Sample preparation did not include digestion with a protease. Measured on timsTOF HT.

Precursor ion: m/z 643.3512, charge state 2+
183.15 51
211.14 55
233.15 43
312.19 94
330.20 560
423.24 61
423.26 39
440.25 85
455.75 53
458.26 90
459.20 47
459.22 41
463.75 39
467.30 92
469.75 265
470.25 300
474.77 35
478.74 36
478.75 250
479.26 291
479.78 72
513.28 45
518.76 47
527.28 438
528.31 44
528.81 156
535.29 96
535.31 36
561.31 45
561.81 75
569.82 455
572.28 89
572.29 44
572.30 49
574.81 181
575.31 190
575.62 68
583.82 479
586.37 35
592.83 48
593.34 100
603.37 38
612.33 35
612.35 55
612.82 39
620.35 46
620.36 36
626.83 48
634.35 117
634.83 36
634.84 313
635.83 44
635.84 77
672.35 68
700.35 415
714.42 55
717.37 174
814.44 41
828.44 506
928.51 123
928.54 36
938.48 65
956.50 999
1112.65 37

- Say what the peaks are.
  233.15 [y2]; 312.19 [y3-H2O]; 330.20 [y3]; 440.25 [y4-H2O]; 458.26 [y4]; 459.20 [b3]; 467.30 [KQPL internal]; 469.75 [b7-H2O^2+]; 470.25 [b7-NH3^2+]; 478.75 [b7^2+]; 479.26 [b7^2+ isotope]; 527.28 [b8^2+]; 572.28 [b4]; 574.81 [b9-H2O^2+]; 575.31 [b9-NH3^2+]; 583.82 [b9^2+]; 634.35 [precursor-H2O^2+]; 634.84 [precursor-NH3^2+]; 672.35 [a5]; 700.35 [b5]; 714.42 [y6]; 828.44 [b6]; 928.51 [a7]; 938.48 [b7-H2O]; 956.50 [b7]; 1112.65 [y9]

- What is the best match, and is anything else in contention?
  [Acetyl]-MERLQKQPLT 99%

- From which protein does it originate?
  Dematin (Dmtn, Q9WV69), residues 1 to 10.

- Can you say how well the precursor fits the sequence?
  theoretical_mz=643.3503; error=+1.4 ppm.

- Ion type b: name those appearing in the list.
  b3, b4, b5, b6, b7, b8 and b9.